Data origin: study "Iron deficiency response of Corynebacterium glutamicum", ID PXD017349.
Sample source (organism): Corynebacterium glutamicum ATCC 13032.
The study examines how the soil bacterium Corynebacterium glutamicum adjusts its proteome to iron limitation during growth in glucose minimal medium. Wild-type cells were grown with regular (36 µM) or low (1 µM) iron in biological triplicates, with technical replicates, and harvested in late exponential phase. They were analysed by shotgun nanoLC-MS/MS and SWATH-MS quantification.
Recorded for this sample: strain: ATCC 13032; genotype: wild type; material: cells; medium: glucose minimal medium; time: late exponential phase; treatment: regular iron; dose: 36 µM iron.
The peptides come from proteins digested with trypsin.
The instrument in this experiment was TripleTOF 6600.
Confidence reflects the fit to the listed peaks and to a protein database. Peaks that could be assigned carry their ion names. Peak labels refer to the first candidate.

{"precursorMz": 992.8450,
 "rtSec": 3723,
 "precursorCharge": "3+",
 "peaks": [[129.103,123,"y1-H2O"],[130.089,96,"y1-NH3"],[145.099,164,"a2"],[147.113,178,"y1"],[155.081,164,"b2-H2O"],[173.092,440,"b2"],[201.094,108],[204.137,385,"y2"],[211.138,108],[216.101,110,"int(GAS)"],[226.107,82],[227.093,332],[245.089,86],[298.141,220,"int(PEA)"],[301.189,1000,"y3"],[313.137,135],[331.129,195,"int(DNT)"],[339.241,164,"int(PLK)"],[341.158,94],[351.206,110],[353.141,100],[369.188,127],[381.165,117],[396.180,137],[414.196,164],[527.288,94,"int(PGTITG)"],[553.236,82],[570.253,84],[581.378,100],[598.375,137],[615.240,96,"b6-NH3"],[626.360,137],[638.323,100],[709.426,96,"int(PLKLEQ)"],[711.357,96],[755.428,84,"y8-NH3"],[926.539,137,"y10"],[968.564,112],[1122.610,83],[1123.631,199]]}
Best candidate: TAEDNTPEAPGASTPLKLEQPGTITGVPGK, probability 60%; alternatively something else, probability 40%
Neutral mass: 2975.513 Da